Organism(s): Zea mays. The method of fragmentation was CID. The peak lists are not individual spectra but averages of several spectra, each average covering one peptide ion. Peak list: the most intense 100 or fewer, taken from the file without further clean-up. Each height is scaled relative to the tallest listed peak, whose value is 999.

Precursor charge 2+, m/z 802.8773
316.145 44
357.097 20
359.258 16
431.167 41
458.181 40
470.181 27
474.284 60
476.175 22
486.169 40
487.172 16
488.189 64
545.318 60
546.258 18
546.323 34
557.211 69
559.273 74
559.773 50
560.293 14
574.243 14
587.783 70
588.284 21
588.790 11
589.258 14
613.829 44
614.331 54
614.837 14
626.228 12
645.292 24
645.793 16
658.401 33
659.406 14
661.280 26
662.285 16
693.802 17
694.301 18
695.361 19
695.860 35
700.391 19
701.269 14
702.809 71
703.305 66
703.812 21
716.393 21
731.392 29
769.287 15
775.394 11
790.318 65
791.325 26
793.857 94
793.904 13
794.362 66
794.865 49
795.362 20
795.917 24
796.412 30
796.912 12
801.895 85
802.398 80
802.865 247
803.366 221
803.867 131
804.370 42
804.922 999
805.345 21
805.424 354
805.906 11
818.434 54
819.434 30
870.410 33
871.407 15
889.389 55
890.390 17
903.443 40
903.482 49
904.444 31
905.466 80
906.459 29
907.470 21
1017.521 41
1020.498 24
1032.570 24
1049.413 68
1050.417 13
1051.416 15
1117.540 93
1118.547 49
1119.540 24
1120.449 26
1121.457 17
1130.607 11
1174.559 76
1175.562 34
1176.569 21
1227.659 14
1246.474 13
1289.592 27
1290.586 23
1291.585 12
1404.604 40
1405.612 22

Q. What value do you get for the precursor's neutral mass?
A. 1603.740 Da = 2 × (m/z − 1.00728).

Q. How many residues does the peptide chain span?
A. Its length is 15 residues.

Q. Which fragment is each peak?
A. b3 (316.145), y3 (359.258), b4 (431.167), b5-H2O (470.181), y4 (474.284), DSC[+57.0215]L internal (476.175), b5 (488.189), y5 (545.318), y5 M+1 (546.323), y10^2 (559.273), y10^2 M+1 (559.773), y11^2 (587.783), y11^2 M+1 (588.284), y11^2 M+2 (588.790), y12^2 (645.292), y12^2 M+1 (645.793), y6 (658.401), y6 M+1 (659.406), y13-H2O^2 (693.802), y13-NH3^2 (694.301), y13^2 (702.809), y13^2 M+1 (703.305), y13^2 M+2 (703.812), b8-H2O (769.287), precursor-H2O^2 (793.857), precursor-H2O^2 M+1 (794.362), precursor-H2O^2 M+2 (794.865), precursor-H2O^2 M+3 (795.362), precursor^2 (802.865), precursor^2 M+1 (803.366), precursor^2 M+2 (803.867), precursor^2 M+3 (804.370), y7 (818.434), y7 M+1 (819.434), y8 (905.466), y8 M+1 (906.459), y8 M+2 (907.470), y9 (1020.498), y10 (1117.540), y10 M+1 (1118.547), y10 M+2 (1119.540), y11 (1174.559), y11 M+1 (1175.562), y11 M+2 (1176.569), b12 (1246.474), y12 (1289.592), y12 M+1 (1290.586), y12 M+2 (1291.585), y13 (1404.604), y13 M+1 (1405.612)

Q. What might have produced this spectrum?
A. {"SLDDGPDSC[+57.0215]LADLVK": "high"}

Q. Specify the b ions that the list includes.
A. b3, b4, b5 and b12.